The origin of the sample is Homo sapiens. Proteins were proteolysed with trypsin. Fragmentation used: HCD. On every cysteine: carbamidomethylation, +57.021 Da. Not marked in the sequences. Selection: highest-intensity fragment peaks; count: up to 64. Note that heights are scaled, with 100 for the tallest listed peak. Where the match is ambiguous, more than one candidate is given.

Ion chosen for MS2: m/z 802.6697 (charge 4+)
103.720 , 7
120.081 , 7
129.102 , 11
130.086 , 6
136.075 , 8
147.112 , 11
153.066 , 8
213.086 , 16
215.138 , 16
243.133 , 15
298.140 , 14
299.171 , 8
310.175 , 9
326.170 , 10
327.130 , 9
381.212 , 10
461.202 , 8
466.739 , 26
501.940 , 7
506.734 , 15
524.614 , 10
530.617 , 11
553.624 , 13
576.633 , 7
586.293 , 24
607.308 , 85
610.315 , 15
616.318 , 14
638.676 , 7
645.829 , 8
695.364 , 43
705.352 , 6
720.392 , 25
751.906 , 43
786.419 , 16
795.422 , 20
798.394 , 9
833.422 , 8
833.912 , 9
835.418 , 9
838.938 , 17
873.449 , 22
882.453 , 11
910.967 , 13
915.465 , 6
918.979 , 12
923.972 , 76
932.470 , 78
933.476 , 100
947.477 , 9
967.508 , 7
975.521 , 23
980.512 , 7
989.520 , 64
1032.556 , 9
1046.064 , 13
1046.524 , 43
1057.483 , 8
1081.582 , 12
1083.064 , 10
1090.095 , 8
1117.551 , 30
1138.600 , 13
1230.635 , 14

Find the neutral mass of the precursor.
(m/z − 1.00728) × 4 = 3206.650 Da.

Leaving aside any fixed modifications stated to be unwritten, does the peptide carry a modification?
No reportable modification.

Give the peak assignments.
* 147.112 = y1 +K
* 310.175 = y2 +Y
* 381.212 = y3 +A
* 607.308 = y5 +PE
* 720.392 = y6 +I
* 835.418 = y7 +D
* 932.470 = y8 +P
* 466.739 = y8++
* 1117.551 = y10 +AN
* 1230.635 = y11 +I
* 586.293 = b6
* 645.829 = b13++
* 695.364 = b14++ +V
* 751.906 = b15++ +L
* 795.422 = b16++ +S
* 530.617 = b16+++
* 838.938 = b17++ +S
* 882.453 = b18++ +S
* 989.520 = b20++ +TI
* 1046.064 = b21++ +I
* 1081.582 = b22++ +A
* 1138.600 = b23++ +N
* 129.102 = y1-H2O
* 130.086 = y1-NH3
* 786.419 = b16-H2O++
* 873.449 = b18-H2O++
* 923.972 = b19-H2O++
* 980.512 = b20-H2O++
* 213.086 = int(PD)
* 215.138 = int(TI)
* 298.140 = int(PEA)
* 299.171 = int(IAN)
* 326.170 = int(PDI)
* 327.130 = int(NPD)
* 461.202 = int(PEAY)
* 120.081 = F immonium
* 136.075 = Y immonium

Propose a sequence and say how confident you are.
GARVSDFGGRSLSVLSSSTIIANPDIPEAYK
P(correct): 99%

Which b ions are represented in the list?
b6, b13, b14, b15, b16, b17, b18, b20, b21, b22 and b23.

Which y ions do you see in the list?
y1, y2, y3, y5, y6, y7, y8, y10 and y11.

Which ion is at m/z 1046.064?
Assignment for m/z 1046.064: b21++, i.e. the first 21 residues (GARVSDFGGRSLSVLSSSTII), charge 2+.

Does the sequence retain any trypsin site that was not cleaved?
Count: 2. Location: after R3 and R10.